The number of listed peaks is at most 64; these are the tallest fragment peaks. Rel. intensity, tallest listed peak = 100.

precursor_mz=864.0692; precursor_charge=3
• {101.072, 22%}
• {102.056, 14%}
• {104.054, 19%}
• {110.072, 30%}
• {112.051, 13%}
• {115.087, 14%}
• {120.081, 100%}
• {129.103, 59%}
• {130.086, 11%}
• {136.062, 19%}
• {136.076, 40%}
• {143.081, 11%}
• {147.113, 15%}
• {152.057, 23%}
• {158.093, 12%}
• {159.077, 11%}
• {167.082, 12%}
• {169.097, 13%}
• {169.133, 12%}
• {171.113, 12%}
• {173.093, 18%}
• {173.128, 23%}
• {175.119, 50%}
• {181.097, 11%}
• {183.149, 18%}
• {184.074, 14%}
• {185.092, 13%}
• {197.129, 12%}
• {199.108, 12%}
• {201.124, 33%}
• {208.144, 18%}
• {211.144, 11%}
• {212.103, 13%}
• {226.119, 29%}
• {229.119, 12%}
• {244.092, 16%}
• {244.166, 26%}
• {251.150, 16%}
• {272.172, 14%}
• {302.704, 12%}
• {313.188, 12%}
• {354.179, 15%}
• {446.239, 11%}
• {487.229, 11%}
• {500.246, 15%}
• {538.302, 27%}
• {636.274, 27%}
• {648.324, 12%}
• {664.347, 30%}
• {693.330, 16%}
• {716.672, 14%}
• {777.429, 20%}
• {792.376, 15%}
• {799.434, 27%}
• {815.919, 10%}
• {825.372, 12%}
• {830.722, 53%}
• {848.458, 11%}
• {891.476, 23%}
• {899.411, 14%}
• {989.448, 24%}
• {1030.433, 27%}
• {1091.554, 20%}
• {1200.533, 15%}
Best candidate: HLEVNALADQISM(ox)YPQQPQS(ph)PK
Estimated confidence: 0.90
Modified residues: oxidation on M13 and phosphorylation on S20
Error: -3.0 ppm
Protein match: Serine/threonine-protein kinase apg-1 (apg-1, Q7RX99)
Species: Neurospora crassa
Residues the ladder does not order: H1-L2, E3-A6, D9-Q10, I11-Y14, P15-Q17, P18-S20
Annotated peaks: 101.072 = Q immonium | 102.056 = E immonium | 104.054 = M immonium | 110.072 = H immonium | 129.103 = y(1)-18 | 130.086 = y(1)-17 | 136.076 = Y immonium | 147.113 = y(1) | 244.166 = y(2) | 251.150 = b(2) | 313.188 = y(3)-98 | 354.179 = internal PQQ | 446.239 = y(8)-98^2 | 538.302 = y(5)-98 | 636.274 = y(5) | 664.347 = b(6) | 777.429 = b(7) | 792.376 = b(14)-18^2 | 848.458 = b(8) | 891.476 = y(8)-98 | 989.448 = y(8) | 1091.554 = b(10)

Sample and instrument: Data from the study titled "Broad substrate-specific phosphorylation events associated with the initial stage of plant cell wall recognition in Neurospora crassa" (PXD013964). Derived from Neurospora crassa. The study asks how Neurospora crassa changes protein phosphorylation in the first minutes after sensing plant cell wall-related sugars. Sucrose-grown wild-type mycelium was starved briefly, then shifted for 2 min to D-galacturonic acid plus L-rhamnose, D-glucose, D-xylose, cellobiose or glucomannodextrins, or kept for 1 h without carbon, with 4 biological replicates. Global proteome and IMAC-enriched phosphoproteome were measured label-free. Sample details: strain: FGSC 2489; genotype: wild type; medium: Vogel's salts, pre-grown on 2% sucrose; treatment: glucomannodextrins; dose: 2 mM; time: 2 minute; extract: IMAC phosphopeptide enrichment. Digest: trypsin. Instrument used: Q Exactive.